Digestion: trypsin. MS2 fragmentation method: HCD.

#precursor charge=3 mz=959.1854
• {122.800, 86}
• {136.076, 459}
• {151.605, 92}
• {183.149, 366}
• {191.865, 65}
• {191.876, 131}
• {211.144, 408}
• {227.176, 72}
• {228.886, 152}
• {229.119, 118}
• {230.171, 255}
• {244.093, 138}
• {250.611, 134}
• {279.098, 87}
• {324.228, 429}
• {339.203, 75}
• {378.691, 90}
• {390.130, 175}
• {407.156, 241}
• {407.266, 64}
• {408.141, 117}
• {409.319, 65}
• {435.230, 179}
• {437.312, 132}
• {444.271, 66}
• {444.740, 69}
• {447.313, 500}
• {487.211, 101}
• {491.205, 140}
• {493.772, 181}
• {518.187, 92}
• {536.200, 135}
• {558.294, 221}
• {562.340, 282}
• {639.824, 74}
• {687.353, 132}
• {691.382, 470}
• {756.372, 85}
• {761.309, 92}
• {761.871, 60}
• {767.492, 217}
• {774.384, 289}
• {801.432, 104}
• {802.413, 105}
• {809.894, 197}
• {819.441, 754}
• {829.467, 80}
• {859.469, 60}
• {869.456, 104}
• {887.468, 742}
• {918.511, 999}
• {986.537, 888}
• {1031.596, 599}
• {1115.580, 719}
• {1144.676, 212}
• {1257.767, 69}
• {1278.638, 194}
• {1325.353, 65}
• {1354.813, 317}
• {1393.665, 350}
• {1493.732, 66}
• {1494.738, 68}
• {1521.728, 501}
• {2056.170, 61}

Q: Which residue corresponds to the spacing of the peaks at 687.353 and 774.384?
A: Delta = 87.031; match: serine (S) (residue mass 87.032).

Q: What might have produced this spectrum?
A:
* (+229.16)-VDNESLVEYDQPLLIVQEDK(+229.16)A, probability 99%

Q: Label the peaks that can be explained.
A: imm Y (136.076), int(PL-CO) (183.149), int(PL) (211.144), int(LL) (227.176), int(VE) (229.119), tag ion (230.171), int(NE) (244.093), int(YD) (279.098), int(PLL) (324.228), int(QPL) (339.203), int(EYD-H2O) (390.130), int(YDQ) (407.156), int(EYD) (408.141), int(PLLI) (437.312), b2 (444.271), y2 (447.313), int(EYDQ) (536.200), y3 (562.340), b4 (687.353), y4 (691.382), b5-H2O (756.372), b5 (774.384), y5-H2O (801.432), y5-NH3 (802.413), y5 (819.441), a6 (859.469), b6-H2O (869.456), b6 (887.468), y6 (918.511), b7 (986.537), y7 (1031.596), b8 (1115.580), y8 (1144.676), y9 (1257.767), b9 (1278.638), y10 (1354.813), b10 (1393.665), a11 (1493.732), a11 isotope (1494.738), b11 (1521.728)